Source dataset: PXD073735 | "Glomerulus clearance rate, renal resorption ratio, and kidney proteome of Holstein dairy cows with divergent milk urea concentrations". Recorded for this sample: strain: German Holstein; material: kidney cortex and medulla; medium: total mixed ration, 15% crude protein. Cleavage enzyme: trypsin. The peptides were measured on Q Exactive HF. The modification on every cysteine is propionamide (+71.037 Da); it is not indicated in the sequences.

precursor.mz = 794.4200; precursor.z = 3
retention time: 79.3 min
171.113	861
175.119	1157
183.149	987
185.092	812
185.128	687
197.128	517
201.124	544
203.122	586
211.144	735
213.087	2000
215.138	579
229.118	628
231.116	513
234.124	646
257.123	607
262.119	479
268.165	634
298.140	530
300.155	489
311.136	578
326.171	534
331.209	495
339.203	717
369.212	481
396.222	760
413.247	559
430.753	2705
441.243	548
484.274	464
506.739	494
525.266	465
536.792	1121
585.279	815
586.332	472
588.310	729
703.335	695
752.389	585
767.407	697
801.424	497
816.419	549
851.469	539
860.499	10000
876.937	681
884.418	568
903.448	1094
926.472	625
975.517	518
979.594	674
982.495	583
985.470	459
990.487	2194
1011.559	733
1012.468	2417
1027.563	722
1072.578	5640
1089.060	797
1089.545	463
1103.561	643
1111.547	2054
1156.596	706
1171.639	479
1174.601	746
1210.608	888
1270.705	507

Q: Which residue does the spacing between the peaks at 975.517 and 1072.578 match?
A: Measured gap 97.061 versus residue mass 97.053: a match to proline (P).

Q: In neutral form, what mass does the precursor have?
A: 2380.238 Da; that is (m/z − 1.00728) times 3.

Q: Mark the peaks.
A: 175.119: y_1+ +R, 331.209: y_3+ +GV, 860.499: y_8+, 430.753: y_8++, 975.517: y_9+ +D, 1072.578: y_10+ +P, 536.792: y_10++, 1171.639: y_11+ +V, 586.332: y_11++, 1270.705: y_12+ +V, 1011.559: y_20++, 231.116: b_2+ +MV, 884.418: b_8+, 1012.468: b_10+ +AG, 1111.547: b_11+ +V, 1210.608: b_12+ +V, 413.247: y_4-NH3+, 203.122: a_2+, 183.149: internal PI-CO, 185.092: internal PD-CO, 197.128: internal VP, 201.124: internal VE-CO, 211.144: internal PI, 213.087: internal PD, 229.118: internal VE, 326.171: internal VEP, 339.203: internal PIQ, 396.222: internal PIQG, 525.266: internal PIQGE

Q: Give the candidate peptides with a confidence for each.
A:
#1 MVEPIQGEAGVVVPDPGYLVGVR (confident)

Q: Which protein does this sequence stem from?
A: Ornithine aminotransferase, mitochondrial (OAT, Q3ZCF5), residues 228 to 250.

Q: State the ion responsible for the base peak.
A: Ion: y_8+. m/z: 860.499. Corresponds to the last 8 residues (PGYLVGVR), charge 1+.

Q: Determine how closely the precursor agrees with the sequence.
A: The theoretical m/z is 794.4226, which gives an error of -3.3 ppm.

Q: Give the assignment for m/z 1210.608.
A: m/z 1210.608 corresponds to b_12+, i.e. the first 12 residues (MVEPIQGEAGVV), charge 1+.